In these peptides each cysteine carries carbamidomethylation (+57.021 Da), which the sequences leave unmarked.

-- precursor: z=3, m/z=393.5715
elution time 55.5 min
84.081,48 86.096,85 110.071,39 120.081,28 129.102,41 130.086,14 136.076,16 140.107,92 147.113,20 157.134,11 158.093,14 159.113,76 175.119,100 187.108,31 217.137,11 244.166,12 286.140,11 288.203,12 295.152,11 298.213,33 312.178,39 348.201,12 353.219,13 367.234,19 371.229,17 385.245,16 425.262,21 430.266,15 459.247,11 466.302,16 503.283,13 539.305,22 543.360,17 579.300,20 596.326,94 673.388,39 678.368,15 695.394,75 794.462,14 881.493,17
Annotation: y1 +R (175.119) | y2 +H (312.178) | y3 +L (425.262) | y4 +N (539.305) | y5 +G (596.326) | y6 +V (695.394) | y6 2+ (348.201) | y7 +V (794.462) | y8 +S (881.493) | b2 +LK(prop) (298.213) | b3 +S (385.245) | y1-NH3 (158.093) | y2-NH3 (295.152) | y5-NH3 (579.300) | y6-NH3 (678.368) | b3-H2O (367.234) | b4-H2O (466.302) | int SV-CO (159.113) | int SV (187.108) | int K(prop)SV-H2O (353.219) | int K(prop)SV (371.229) | imm. L/I (86.096) | imm. H (110.071)
Shortlist:
1. LK(prop)SVVGNLHR	good
Modifications: propionylation on K2
Chemical formula: C52H91N17O14
Calculated mass: 1177.6931 Da
Precursor error: -0.4 ppm
Share of listed intensity explained: 66%
Bonds covered: 8 of 9
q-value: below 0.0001
From protein: 28S rRNA (cytosine(4447)-C(5))-methyltransferase (NOP2, P46087)
Protein positions: 422-431

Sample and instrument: Species listed for the study: Escherichia coli and Homo sapiens. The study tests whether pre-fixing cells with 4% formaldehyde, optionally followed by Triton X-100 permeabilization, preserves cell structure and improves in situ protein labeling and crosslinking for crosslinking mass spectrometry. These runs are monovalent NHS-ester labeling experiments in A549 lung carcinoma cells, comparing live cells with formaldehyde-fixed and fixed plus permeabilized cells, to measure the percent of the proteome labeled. Recorded for this sample: strain: A549; material: cells; treatment: 4% formaldehyde fixation; dose: 1 mM labeling reagent; time: 30 min labeling; medium: Ham's F-12K with 10% FBS. Digested with trypsin. The measurements used Orbitrap Eclipse as the mass spectrometer and HCD for fragmentation.